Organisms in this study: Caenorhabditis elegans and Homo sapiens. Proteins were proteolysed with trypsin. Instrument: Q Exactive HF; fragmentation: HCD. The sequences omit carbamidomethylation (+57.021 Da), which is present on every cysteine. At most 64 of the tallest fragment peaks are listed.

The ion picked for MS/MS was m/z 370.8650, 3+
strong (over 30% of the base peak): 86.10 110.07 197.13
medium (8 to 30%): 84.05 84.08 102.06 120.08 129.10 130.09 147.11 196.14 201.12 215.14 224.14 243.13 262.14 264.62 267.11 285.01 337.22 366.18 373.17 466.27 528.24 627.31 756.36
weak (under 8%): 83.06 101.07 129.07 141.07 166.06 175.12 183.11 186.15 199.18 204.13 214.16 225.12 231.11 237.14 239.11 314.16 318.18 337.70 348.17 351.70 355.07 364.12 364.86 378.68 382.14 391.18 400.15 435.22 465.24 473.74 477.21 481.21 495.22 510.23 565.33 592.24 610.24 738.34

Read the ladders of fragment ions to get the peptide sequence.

Precursor m/z 370.8650 at 3+ works out to 1109.573 Da neutral mass.

The y series goes from the C-terminus, and its starting value is water plus a proton (19.018):
y1 147.11: +128.09 = K
y2 262.14: +115.03 = D
y3 391.18: +129.04 = E
y4 528.24: +137.06 = H
y5 627.31: +99.07 = V
y6 756.36: +129.05 = E
Subtract the last y ion from the whole peptide (MH+): 354.22 = an unread stretch

Combined: {354.22}EVHEDK. These steps give only the mass of each gap.

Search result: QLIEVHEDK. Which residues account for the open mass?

354.22: QLI, 354.227 by calculation
Calculated mass 1109.572 Da; observed 1109.573 Da.

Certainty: 99%
Peak assignments: 84.05 [imm(E-H2O)], 84.08 [imm(K-NH3)], 86.10 [imm(L/I)], 101.07 [a1], 102.06 [imm(E)], 110.07 [imm(H)], 129.10 [y1-H2O], 130.09 [y1-NH3], 147.11 [y1], 214.16 [a2], 215.14 [int. IE-CO], 224.14 [b2-H2O], 225.12 [b2-NH3], 237.14 [int. VH], 239.11 [int. HE-CO], 243.13 [int. IE], 262.14 [y2], 264.62 [y4++], 267.11 [int. HE], 314.16 [y5++], 337.22 [b3-H2O], 348.17 [int. EVH-H2O], 351.70 [b6-H2O++], 364.12 [int. HED-H2O], 364.86 [precursor-H2O+++], 366.18 [int. EVH], 373.17 [y3-H2O], 378.68 [y6++], 382.14 [int. HED], 391.18 [y3], 435.22 [y7++], 466.27 [b4-H2O], 473.74 [b8-H2O++], 481.21 [int. VHED], 495.22 [int. EVHE], 510.23 [y4-H2O], 528.24 [y4], 565.33 [b5-H2O], 627.31 [y5], 738.34 [y6-H2O], 756.36 [y6]